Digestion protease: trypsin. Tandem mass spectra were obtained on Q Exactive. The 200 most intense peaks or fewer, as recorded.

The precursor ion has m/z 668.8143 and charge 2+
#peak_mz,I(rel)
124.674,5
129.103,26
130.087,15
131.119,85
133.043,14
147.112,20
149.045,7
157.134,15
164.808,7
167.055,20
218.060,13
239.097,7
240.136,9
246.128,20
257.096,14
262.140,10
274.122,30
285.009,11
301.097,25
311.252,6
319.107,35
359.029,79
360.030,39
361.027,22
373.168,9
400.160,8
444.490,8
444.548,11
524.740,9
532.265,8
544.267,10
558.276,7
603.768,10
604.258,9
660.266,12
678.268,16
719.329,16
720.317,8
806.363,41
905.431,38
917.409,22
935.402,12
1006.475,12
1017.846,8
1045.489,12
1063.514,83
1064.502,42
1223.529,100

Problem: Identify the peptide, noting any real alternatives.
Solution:
- IC[Carbamidomethyl]GTVSGRDEDK [near certain]

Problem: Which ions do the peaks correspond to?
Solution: 147.11 = y1, 262.14 = y2, 719.33 = y6, 806.36 = y7, 905.43 = y8, 1006.48 = y9, 1223.53 = y11, 274.12 = b2, 129.10 = y1-H2O, 130.09 = y1-NH3, 373.17 = y3-H2O, 1045.49 = y10-H2O, 246.13 = a2, 218.06 = internal-C[Carbamidomethyl]G, 301.10 = internal-C[Carbamidomethyl]GT-H2O, 319.11 = internal-C[Carbamidomethyl]GT, 133.04 = immonium C(cam)

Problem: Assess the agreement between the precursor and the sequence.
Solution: The error is +3.9 ppm relative to the theoretical m/z of 668.8117.

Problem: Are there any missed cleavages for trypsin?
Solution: No cut occurred after R8, so the count is 1.

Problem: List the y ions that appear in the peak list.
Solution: y1, y2, y6, y7, y8, y9 and y11.

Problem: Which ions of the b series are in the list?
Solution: b2.